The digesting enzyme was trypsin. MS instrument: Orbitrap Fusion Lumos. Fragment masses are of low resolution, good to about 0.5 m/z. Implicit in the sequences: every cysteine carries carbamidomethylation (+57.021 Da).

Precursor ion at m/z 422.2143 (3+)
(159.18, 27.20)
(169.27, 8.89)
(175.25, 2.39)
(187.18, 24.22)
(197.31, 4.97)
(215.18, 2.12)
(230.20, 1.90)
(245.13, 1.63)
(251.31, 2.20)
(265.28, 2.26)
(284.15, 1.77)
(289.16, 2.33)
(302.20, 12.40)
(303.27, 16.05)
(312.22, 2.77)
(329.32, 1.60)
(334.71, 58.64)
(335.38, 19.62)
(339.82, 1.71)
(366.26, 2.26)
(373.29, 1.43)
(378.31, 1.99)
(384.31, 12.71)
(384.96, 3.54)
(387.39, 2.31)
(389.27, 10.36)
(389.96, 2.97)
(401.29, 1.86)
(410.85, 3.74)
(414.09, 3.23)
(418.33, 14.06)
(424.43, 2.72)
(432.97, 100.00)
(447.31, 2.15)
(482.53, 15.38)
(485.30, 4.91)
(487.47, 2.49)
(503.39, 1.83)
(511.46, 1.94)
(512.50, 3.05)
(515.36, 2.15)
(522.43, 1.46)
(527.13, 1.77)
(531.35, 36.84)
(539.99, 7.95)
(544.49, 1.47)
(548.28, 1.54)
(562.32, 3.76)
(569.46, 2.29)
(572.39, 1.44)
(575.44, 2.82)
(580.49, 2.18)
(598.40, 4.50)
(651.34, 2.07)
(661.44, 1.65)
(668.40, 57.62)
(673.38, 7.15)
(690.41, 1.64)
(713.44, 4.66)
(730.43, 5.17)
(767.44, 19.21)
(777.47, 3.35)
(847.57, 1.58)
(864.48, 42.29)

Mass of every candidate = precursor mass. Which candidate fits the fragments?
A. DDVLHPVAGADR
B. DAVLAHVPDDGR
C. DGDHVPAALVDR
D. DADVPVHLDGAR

Answer: D

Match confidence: confident
Assigned peaks: 175.25 -> y_1, 303.27 -> y_3, 418.33 -> y_4, 531.35 -> y_5, 668.40 -> y_6, 334.71 -> y_6++, 767.44 -> y_7, 384.31 -> y_7++, 864.48 -> y_8, 432.97 -> y_8++, 482.53 -> y_9++, 539.99 -> y_10++, 575.44 -> y_11++, 187.18 -> b_2, 302.20 -> b_3, 169.27 -> b_2-H2O, 159.18 -> a_2